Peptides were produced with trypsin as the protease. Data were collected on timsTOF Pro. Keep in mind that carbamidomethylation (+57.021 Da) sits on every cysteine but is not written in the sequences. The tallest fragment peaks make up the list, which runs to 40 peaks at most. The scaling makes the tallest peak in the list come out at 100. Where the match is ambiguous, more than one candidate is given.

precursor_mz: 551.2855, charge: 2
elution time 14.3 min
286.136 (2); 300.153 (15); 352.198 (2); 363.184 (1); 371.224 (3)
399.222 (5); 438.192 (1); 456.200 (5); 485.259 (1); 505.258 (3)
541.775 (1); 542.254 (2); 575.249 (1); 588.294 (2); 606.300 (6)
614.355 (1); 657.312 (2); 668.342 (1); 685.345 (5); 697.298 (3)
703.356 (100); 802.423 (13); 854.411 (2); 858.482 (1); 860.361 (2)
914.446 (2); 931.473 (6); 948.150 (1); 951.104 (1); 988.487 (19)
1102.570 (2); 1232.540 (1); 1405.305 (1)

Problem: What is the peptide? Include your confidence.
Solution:
1. LGEVPTAADTK (99%)

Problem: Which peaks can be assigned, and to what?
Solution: y(7) at 703.356, y(10) at 988.487, b(3) at 300.153, y(8) at 802.423, y(9) at 931.473, y(6) at 606.300, y(7)-H2O at 685.345, b(4) at 399.222, y(5) at 505.258, a(4) at 371.224, int GEV at 286.136, y(6)-H2O at 588.294, b(9) at 854.411, y(9)-NH3 at 914.446, y(3) at 363.184

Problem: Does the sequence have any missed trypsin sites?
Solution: None present.

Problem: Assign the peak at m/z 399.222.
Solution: Ion b(4) is the peak at m/z 399.222: the first 4 residues (LGEV), charge 1+.

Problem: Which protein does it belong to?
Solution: Imidazole glycerol phosphate synthase hisHF (PDIGIT_LOCUS7626, A0A9W4XN40), residues 257 to 267.

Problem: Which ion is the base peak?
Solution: m/z 703.356 is y(7): the last 7 residues (PTAADTK), charge 1+.